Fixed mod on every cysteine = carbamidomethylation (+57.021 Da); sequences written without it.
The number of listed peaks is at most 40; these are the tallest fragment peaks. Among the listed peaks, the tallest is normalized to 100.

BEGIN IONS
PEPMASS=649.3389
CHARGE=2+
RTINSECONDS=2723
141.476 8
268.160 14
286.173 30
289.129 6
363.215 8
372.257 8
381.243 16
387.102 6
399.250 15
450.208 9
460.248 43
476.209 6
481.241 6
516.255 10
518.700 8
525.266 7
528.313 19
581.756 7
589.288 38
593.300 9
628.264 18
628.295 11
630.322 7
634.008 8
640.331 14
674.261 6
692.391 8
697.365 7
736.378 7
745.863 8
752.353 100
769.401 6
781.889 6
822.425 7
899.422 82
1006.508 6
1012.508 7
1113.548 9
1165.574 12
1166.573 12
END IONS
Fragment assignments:
- 460.248: y4
- 589.288: y5
- 752.353: y6
- 899.422: y7
- 450.208: y7++
- 1012.508: y8
- 1113.548: y9
- 286.173: b3
- 399.250: b4
- 1166.573: y10-H2O
- 268.160: b3-H2O
- 381.243: b4-H2O
- 528.313: b5-H2O
- 640.331: precursor-H2O++
- 525.266: internal-TLFY
Best hit: LATLFYEPSTR
Match probability: 99%
Theoretical neutral mass: 1296.6714 Da
Precursor error: -6.3 ppm
Matched intensity: 68%
Backbone bonds with an ion: 6 of 10

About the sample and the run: Digestion of the proteins employed trypsin.